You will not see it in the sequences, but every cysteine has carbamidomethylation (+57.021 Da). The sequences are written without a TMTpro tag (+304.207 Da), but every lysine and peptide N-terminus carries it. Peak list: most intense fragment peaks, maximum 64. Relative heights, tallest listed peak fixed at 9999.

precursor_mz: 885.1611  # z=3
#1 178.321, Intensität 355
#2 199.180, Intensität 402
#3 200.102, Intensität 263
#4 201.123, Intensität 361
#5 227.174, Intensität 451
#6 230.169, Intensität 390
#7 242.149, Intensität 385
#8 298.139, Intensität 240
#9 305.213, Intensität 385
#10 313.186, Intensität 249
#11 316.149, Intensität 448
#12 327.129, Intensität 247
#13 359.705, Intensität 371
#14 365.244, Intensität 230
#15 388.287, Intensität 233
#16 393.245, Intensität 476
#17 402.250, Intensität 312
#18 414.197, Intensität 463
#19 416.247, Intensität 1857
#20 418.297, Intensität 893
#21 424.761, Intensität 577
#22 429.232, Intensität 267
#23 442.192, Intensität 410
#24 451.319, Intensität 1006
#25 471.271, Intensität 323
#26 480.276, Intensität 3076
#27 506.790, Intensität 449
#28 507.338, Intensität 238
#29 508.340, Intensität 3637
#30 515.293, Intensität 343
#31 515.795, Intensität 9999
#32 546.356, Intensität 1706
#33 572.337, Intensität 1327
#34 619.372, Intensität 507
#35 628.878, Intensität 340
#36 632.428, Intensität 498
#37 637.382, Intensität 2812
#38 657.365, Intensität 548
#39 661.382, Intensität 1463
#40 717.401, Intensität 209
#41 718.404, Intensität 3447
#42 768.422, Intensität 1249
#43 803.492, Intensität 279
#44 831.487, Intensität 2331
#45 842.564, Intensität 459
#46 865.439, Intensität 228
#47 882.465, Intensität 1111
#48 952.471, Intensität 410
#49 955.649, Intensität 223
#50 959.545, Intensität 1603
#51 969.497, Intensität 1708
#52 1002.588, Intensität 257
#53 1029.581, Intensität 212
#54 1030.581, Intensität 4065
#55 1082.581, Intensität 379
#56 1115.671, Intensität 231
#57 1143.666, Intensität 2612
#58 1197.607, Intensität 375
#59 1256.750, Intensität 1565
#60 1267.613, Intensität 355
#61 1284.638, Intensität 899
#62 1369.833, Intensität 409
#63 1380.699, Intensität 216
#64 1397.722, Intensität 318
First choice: LQN(+0.98)GLQALLISDLSNMEGK
Confidence in the match: 99%
PTMs: deamidation on N3
Monoisotopic mass: 2652.4653 Da
Explained intensity: 63%
Bonds covered: 18 of 18
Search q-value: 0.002
Observed mass: 2652.461 Da
Peak annotations:
* 451.319 = y1
* 508.340 = y2
* 637.382 = y3
* 768.422 = y4
* 882.465 = y5
* 969.497 = y6
* 1082.581 = y7
* 1197.607 = y8
* 1284.638 = y9
* 1397.722 = y10
* 418.297 = b1
* 546.356 = b2
* 661.382 = b3
* 718.404 = b4
* 831.487 = b5
* 959.545 = b6
* 1030.581 = b7
* 1143.666 = b8
* 1256.750 = b9
* 1369.833 = b10
* 619.372 = y3-H2O
* 865.439 = y5-NH3
* 952.471 = y6-NH3
* 1267.613 = y9-NH3
* 1380.699 = y10-NH3
* 803.492 = a5
* 1002.588 = a7
* 1115.671 = a8
* 199.180 = int. LL-CO
* 200.102 = int. QA
* 201.123 = int. IS
* 227.174 = int. LL
* 242.149 = int. LQ
* 298.139 = int. ISD-H2O
* 313.186 = int. LQA
* 316.149 = int. ISD
* 414.197 = int. QN(+0.98)GL
* 429.232 = int. LISD
* 305.213 = whole tag

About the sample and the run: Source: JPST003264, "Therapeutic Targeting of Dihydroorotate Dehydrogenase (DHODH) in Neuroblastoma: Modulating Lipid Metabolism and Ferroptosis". This one is from Homo sapiens. Cells lysed in SDC/SLS phase-transfer buffer, reduced, alkylated, Lys-C/trypsin digested, TMTpro 18-plex labelled, pooled, high-pH reversed-phase fractionated into 8 fractions; nano-LC C18 50 min gradient, Orbitrap Fusion Lumos DDA HCD MS2. Conditions of this sample: strain: SK-N-BE(2)C; material: cells; medium: DMEM with 10% fetal bovine serum; mixed conditions: Regorafenib vs DMSO vehicle, DHODH shRNA knockdown vs LacZ control; fraction: fraction 7. The peptides result from digestion with trypsin. Precursors were fragmented using HCD; instrument: Orbitrap Fusion Lumos.